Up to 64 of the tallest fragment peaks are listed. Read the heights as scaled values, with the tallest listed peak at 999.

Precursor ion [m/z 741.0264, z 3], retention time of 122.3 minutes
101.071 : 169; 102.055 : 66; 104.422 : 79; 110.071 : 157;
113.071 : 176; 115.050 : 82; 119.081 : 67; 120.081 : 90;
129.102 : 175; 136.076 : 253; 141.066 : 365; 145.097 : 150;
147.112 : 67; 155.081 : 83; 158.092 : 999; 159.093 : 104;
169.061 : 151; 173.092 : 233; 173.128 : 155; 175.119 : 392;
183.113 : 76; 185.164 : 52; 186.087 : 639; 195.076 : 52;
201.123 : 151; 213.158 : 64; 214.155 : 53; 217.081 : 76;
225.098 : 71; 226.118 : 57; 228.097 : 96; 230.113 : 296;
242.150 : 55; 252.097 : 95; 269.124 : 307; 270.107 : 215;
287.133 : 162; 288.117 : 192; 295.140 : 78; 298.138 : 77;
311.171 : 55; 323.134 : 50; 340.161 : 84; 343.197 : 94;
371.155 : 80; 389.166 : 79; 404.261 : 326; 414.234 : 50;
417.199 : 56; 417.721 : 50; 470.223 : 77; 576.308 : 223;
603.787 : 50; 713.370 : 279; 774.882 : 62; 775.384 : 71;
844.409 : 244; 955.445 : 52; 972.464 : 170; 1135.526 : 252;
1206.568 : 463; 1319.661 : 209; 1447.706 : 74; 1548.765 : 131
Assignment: NATADTVTQIAYQMHGDTKR, 0.99
Mass error: -0.9 ppm | From protein: DEAD/DEAH box helicase (L490_3800, A0ABR4RAI9) | Location: 232-251 | Order not shown by the fragments: N1-A2, A4-V7, G16-D17, T18-K19
Assignments:
101.071 : 169 immonium Q; 102.055 : 66 ?; 104.422 : 79 ?; 110.071 : 157 immonium H;
113.071 : 176 ?; 115.050 : 82 ?; 119.081 : 67 ?; 120.081 : 90 ?;
129.102 : 175 ?; 136.076 : 253 immonium Y; 141.066 : 365 ?; 145.097 : 150 int. AT-CO;
147.112 : 67 ?; 155.081 : 83 int. AT-H2O; 158.092 : 999 a_2; 159.093 : 104 ?;
169.061 : 151 b_2-NH3; 173.092 : 233 int. AT; 173.128 : 155 int. TV-CO; 175.119 : 392 y_1;
183.113 : 76 int. TV-H2O; 185.164 : 52 ?; 186.087 : 639 b_2; 195.076 : 52 ?;
201.123 : 151 int. TV; 213.158 : 64 ?; 214.155 : 53 int. QI-CO; 217.081 : 76 int. DT;
225.098 : 71 ?; 226.118 : 57 ?; 228.097 : 96 ?; 230.113 : 296 int. TQ;
242.150 : 55 int. QI; 252.097 : 95 ?; 269.124 : 307 b_3-H2O; 270.107 : 215 b_3-NH3;
287.133 : 162 b_3; 288.117 : 192 int. TAD; 295.140 : 78 ?; 298.138 : 77 ?;
311.171 : 55 ?; 323.134 : 50 ?; 340.161 : 84 b_4-H2O; 343.197 : 94 int. TQI;
371.155 : 80 ?; 389.166 : 79 int. TADT; 404.261 : 326 y_3; 414.234 : 50 int. TQIA;
417.199 : 56 int. DTVT; 417.721 : 50 ?; 470.223 : 77 ?; 576.308 : 223 y_5;
603.787 : 50 y_10++; 713.370 : 279 y_6; 774.882 : 62 y_13++; 775.384 : 71 y_13++ iso1;
844.409 : 244 y_7; 955.445 : 52 y_8-NH3; 972.464 : 170 y_8; 1135.526 : 252 y_9;
1206.568 : 463 y_10; 1319.661 : 209 y_11; 1447.706 : 74 y_12; 1548.765 : 131 y_13

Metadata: Derived from Bordetella bronchiseptica. Recorded for this sample: material: cells; medium: Stainer-Scholte medium. Cleaved with trypsin. The spectra were recorded on Q Exactive.